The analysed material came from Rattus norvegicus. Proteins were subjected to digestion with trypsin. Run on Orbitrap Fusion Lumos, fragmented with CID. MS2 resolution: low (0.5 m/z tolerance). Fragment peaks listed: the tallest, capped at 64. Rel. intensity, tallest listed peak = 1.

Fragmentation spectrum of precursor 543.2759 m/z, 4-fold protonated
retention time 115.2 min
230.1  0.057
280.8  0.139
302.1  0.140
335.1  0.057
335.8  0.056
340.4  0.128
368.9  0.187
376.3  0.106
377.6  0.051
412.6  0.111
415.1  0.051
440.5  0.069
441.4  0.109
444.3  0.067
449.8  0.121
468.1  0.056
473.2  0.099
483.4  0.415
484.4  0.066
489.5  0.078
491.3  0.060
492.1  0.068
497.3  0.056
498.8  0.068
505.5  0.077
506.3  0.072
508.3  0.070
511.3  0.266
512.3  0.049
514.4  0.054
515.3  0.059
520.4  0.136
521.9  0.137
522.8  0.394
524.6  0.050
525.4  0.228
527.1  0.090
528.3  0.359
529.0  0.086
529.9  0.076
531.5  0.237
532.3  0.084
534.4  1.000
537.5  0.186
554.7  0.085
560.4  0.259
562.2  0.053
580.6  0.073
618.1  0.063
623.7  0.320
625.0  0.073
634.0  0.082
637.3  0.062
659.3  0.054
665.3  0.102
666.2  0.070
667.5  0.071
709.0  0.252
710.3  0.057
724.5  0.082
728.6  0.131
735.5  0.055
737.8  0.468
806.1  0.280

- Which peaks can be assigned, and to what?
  {"302.1": "y2", "659.3": "y3", "522.8": "y6^2+", "665.3": "y9^2+", "709.0": "y10^2+", "473.2": "y10^3+", "737.8": "y11^2+", "511.3": "b3", "449.8": "b7^2+", "623.7": "b13^3+", "483.4": "a3", "512.3": "b3 isotope"}

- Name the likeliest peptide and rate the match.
  [TMT6plex]-HGSWGSGLDM[Oxidation]HTK[TMT6plex]PW (98%)

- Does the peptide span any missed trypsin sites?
  Missed sites: 0.

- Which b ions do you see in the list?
  b3, b7 and b13.